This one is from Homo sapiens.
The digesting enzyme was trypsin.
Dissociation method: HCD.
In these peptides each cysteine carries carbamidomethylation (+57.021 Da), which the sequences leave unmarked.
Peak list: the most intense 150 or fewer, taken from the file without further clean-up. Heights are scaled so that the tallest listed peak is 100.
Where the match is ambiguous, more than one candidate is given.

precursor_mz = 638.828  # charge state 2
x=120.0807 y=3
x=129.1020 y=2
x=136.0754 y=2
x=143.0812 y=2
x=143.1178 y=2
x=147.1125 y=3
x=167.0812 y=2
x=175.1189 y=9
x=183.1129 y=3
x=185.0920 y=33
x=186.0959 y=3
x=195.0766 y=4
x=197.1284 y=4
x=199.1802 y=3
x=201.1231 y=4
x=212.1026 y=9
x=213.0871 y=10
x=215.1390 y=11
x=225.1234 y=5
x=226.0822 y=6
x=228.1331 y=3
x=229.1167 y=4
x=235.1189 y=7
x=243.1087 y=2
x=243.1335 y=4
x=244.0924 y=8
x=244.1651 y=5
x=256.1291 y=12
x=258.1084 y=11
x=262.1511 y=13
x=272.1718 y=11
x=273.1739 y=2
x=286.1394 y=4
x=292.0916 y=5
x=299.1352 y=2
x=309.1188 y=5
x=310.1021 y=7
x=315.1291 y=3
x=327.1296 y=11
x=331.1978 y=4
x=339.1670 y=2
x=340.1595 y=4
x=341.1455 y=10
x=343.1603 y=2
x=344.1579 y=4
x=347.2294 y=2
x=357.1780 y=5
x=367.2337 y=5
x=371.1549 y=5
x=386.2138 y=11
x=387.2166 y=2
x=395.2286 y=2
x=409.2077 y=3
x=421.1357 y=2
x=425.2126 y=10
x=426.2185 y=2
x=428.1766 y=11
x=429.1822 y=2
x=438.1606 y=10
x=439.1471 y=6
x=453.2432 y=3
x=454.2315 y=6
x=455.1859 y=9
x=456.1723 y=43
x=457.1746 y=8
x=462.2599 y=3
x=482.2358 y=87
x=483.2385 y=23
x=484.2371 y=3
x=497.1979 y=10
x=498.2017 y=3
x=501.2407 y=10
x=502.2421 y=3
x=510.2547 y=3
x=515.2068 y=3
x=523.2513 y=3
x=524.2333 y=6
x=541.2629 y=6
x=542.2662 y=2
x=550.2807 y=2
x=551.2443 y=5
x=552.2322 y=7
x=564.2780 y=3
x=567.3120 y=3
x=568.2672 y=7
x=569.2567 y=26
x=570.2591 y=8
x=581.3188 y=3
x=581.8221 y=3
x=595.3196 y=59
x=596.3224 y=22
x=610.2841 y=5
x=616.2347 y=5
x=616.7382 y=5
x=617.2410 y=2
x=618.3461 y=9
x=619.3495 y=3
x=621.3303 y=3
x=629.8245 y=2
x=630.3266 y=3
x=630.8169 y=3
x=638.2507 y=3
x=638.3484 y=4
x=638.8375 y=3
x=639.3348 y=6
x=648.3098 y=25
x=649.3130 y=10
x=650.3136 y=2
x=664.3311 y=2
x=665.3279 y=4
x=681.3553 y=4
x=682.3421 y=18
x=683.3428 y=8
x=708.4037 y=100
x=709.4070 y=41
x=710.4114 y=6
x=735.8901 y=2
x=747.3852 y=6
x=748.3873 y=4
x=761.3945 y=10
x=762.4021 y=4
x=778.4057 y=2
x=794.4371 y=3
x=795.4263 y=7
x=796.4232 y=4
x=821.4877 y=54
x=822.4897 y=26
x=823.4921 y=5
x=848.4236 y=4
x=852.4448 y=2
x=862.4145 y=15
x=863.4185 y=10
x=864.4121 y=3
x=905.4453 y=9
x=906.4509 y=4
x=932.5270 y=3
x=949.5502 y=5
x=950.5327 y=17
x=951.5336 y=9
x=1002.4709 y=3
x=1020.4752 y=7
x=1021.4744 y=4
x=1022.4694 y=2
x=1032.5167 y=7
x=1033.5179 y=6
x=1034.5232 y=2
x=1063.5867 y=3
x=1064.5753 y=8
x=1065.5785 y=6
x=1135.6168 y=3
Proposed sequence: DPNQ(deam)ILIGYSR 99%
Molecular formula: C56H89N15O19 | Monoisotopic mass: 1275.6459 Da | Bond coverage: 10 of 10 | Protein's organism: Homo sapiens | Measured neutral mass: 1275.641 Da | Residues whose order the peaks leave open: none
Annotated peaks: 136.0754 [imm(Y)], 175.1189 [y1], 185.0920 [a2], 186.0959 [a2 isotope], 195.0766 [b2-H2O], 212.1026 [internal-PN], 213.0871 [b2], 215.1390 [internal-Q(deam)I-CO], 243.1335 [internal-Q(deam)I], 244.0924 [internal-NQ(deam)], 262.1511 [y2], 299.1352 [a3], 309.1188 [b3-H2O], 310.1021 [b3-NH3], 327.1296 [b3], 341.1455 [internal-PNQ(deam)], 357.1780 [internal-NQ(deam)I], 425.2126 [y3], 426.2185 [y3 isotope], 428.1766 [a4], 429.1822 [a4 isotope], 438.1606 [b4-H2O], 439.1471 [b4-NH3], 454.2315 [internal-PNQ(deam)I], 456.1723 [b4], 457.1746 [b4 isotope], 482.2358 [y4], 483.2385 [y4 isotope], 484.2371 [y4 2nd isotope], 541.2629 [a5], 542.2662 [a5 isotope], 551.2443 [b5-H2O], 552.2322 [b5-NH3], 567.3120 [internal-PNQ(deam)IL], 569.2567 [b5], 570.2591 [b5 isotope], 581.3188 [y10^2], 581.8221 [y10^2 isotope], 595.3196 [y5], 596.3224 [y5 isotope], 629.8245 [precursor-H2O^2], 630.3266 [precursor-H2O^2 isotope], 664.3311 [b6-H2O], 682.3421 [b6], 683.3428 [b6 isotope], 708.4037 [y6], 709.4070 [y6 isotope], 710.4114 [y6 2nd isotope], 778.4057 [b7-NH3], 795.4263 [b7], 796.4232 [b7 isotope], 821.4877 [y7], 822.4897 [y7 isotope], 823.4921 [y7 2nd isotope], 852.4448 [b8], 932.5270 [y8-H2O], 950.5327 [y8], 951.5336 [y8 isotope], 1064.5753 [y9], 1065.5785 [y9 isotope]